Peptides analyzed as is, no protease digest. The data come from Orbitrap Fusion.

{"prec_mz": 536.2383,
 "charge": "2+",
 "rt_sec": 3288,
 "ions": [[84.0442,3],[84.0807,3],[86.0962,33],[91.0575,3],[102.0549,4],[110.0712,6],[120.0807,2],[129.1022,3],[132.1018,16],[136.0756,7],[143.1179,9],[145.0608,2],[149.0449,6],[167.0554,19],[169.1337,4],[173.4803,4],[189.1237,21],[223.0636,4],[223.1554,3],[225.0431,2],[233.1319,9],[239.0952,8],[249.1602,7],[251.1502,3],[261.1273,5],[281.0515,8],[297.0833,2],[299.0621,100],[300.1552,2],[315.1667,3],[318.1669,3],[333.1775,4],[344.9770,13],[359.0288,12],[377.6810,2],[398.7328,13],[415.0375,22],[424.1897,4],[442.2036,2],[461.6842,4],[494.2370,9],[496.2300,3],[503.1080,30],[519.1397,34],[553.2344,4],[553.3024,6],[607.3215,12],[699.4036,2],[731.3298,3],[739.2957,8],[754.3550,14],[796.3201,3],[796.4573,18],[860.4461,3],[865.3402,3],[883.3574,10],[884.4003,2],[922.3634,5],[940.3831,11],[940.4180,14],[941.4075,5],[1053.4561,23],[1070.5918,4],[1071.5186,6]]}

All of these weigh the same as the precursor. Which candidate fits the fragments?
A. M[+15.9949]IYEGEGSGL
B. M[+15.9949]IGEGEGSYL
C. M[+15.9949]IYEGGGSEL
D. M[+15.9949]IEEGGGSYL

Candidate A. Matched b and y ions: 10 for A, 3 for B, 5 for C and 3 for D.

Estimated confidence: firm, 99%
Annotation: Imm-L/I at 86.10, y2 at 189.12, y1 at 132.10, b9 at 940.38, b8 at 883.36, a2 at 233.13, b6 at 739.30, Imm-Y at 136.08, b2 at 261.13, b9-H2O at 922.36, Imm-E at 102.05, y4 at 333.18, b4 at 553.23, b3 at 424.19, Imm-E-H2O at 84.04, b8-H2O at 865.34, b7 at 796.32, y4-H2O at 315.17
Further peaks fit a co-eluting peptide: HLQDLM[+15.9949]EGL, 2+, precursor 536.26. Ions: b2 at 251.15, y3 at 318.17, b4 at 494.24, b5 at 607.32, b6 at 754.36, b8 at 940.42